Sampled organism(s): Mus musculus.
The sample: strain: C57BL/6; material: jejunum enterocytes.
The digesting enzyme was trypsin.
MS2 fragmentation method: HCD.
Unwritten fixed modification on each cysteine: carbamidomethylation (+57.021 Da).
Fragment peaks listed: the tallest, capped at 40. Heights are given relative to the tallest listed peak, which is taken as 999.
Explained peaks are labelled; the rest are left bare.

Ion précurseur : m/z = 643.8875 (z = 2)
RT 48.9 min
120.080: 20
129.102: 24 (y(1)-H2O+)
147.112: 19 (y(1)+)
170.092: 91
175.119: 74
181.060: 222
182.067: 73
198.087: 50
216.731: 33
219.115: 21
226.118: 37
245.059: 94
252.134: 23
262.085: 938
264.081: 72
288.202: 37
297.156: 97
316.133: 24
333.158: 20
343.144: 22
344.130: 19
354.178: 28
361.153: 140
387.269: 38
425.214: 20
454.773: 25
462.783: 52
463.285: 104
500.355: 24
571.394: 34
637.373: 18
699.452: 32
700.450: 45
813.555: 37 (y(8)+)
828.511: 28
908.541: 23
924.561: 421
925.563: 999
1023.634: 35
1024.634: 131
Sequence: GTDTVAGIALIKK 0.60
Neutral mass: 1285.760 Da
Looks chimeric with: NM[Oxidation]VPQQALVIR (2+, m/z 642.86): 175.12 y(1)+, 262.09 b(2)+, 288.20 y(2)+, 361.15 b(3)+, 387.27 y(3)+, 500.36 y(4)+, 571.39 y(5)+, 699.45 y(6)+, 924.56 y(8)+, 1023.63 y(9)+